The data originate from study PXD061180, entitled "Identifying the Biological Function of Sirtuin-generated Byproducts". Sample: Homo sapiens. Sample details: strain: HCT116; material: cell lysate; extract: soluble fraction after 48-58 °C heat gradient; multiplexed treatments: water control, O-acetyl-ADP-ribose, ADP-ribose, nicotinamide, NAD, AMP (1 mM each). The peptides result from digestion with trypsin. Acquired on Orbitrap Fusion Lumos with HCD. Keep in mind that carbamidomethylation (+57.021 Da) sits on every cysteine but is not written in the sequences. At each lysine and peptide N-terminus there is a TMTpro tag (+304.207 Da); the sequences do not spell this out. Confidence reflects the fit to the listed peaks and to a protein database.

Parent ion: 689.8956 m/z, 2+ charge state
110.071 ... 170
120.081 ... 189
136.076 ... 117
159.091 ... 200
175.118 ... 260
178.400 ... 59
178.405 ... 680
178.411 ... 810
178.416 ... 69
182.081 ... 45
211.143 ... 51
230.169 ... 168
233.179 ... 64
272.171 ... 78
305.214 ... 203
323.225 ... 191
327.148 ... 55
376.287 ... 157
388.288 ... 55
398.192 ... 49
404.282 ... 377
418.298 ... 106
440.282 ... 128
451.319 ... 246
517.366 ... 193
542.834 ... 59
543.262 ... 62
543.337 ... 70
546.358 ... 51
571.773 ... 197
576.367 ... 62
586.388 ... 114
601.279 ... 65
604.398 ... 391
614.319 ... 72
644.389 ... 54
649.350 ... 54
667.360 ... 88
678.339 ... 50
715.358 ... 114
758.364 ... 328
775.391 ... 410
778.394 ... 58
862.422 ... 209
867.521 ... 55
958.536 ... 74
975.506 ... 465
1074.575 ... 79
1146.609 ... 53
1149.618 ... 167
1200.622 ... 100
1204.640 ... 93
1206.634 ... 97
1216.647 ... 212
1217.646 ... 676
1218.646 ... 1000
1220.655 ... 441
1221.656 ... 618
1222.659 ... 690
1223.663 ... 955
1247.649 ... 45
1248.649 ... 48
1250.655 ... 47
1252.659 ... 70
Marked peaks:
ion	m/z
y1+	175.118
y5+	678.339
y6+	775.391
y7+	862.422
y8+	975.506
b1+	404.282
b2+	517.366
b3+	604.398
b6+	958.536
y6-NH3+	758.364
b3-H2O+	586.388
a1+	376.287
PPCFV internal	601.279
immonium F	120.081
whole tag	305.214
Sequences that fit:
#1 VLSPPCFVR - 99%
Calculated mass: 1377.7763 Da
Error: +0.2 ppm
Intensity explained: 26%
Bond coverage: 6 of 8
Protein: Ubiquitin carboxyl-terminal hydrolase 7 (USP7, Q93009)
Order not fixed by the main ion series: P5-C6, F7-V8